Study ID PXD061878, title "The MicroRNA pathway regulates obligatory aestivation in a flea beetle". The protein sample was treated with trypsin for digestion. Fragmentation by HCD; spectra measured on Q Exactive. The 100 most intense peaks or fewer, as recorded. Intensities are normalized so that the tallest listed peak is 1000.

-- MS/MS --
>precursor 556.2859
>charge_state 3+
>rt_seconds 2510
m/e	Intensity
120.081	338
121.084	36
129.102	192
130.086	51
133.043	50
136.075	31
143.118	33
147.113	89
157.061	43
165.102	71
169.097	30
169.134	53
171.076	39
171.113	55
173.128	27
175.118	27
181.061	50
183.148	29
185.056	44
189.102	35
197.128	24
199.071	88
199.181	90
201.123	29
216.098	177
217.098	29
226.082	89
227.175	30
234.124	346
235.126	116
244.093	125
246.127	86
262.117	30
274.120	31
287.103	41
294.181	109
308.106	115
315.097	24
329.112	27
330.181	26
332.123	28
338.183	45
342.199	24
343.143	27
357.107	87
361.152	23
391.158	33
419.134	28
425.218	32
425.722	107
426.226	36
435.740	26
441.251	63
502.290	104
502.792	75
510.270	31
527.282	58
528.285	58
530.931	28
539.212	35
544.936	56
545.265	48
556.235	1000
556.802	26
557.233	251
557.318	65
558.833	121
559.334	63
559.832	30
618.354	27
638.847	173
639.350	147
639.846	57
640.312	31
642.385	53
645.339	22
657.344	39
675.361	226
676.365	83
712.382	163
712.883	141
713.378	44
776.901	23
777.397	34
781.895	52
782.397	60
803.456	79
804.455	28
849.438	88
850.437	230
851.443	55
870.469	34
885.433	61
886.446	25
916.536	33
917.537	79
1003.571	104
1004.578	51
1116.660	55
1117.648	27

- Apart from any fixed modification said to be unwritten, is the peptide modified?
  Yes. Modification(s): carbamidomethylation on C4.

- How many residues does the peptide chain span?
  Length: 13 residues.

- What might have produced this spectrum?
  NEFC(cam)LSIKPHFFK, 99%

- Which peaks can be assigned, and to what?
  120.081 Imm-F, 121.084 Imm-F 13C, 129.102 y1-H2O, 130.086 y1-NH3, 133.043 Imm-C(cam), 147.113 y1, 216.098 a2, 226.082 b2-H2O, 244.093 b2, 294.181 y2, 338.183 y5 2+, 343.143 int C(cam)LS-H2O, 361.152 int C(cam)LS, 391.158 b3, 441.251 y3, 502.290 y8 2+, 502.792 y8 2+ 13C, 558.833 y9 2+, 559.334 y9 2+ 13C, 559.832 y9 2+ 13C2, 638.847 y10 2+, 639.350 y10 2+ 13C, 639.846 y10 2+ 13C2, 675.361 y5, 676.365 y5 13C, 712.382 y11 2+, 712.883 y11 2+ 13C, 776.901 y12 2+, 777.397 y12 2+ 13C, 803.456 y6, 804.455 y6 13C, 916.536 y7, 1003.571 y8, 1004.578 y8 13C, 1116.660 y9

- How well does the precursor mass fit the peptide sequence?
  The theoretical value, m/z 556.2852, yields a relative error of +1.3 ppm.

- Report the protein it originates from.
  C-type lectin domain-containing protein (PSYICH_LOCUS153, A0A9P0G791), residues 125 to 137.

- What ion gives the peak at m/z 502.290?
  m/z 502.290, ion y8 2+, the last 8 residues (SIKPHFFK), charge 2+.

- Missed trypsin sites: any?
  No missed sites.